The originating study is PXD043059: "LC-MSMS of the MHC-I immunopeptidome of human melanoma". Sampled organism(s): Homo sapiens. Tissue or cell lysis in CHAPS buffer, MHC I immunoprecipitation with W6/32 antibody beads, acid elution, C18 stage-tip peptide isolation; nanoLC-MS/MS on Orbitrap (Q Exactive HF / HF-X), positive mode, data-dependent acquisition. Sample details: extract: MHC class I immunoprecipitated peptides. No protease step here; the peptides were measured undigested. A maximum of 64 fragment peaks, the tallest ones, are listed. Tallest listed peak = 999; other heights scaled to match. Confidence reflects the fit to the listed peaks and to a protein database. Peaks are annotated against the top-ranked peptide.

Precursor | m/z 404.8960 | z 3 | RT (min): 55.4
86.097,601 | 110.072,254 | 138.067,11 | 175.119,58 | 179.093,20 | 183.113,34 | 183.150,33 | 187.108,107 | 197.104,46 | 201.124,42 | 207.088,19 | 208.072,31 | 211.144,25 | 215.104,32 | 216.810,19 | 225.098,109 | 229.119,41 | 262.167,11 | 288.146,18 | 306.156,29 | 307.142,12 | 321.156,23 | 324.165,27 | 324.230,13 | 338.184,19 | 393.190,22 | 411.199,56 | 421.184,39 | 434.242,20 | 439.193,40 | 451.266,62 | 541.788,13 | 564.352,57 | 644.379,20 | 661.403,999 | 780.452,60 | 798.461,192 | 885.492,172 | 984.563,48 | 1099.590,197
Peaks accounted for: 175.119 -> y1, 338.184 -> y2, 451.266 -> y3, 564.352 -> y4, 661.403 -> y5, 798.461 -> y6, 885.492 -> y7, 984.563 -> y8, 1099.590 -> y9, 229.119 -> b2, 321.156 -> y2-NH3, 434.242 -> y3-NH3, 644.379 -> y5-NH3, 541.788 -> y9-NH3^2, 201.124 -> a2, 183.150 -> int PI-CO, 187.108 -> int VS, 197.104 -> int SH-CO, 207.088 -> int SH-H2O, 211.144 -> int PI, 215.104 -> int DV, 225.098 -> int SH, 306.156 -> int VSH-H2O, 324.165 -> int VSH, 324.230 -> int PII, 439.193 -> int DVSH, 86.097 -> immonium L/I, 110.072 -> immonium H
Interpretation: IDVSHPIIYR, probability 99%
Modified residues: none | Precursor error: -0.1 ppm | Bond coverage: 9 of 9 | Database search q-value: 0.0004 | Organism: Homo sapiens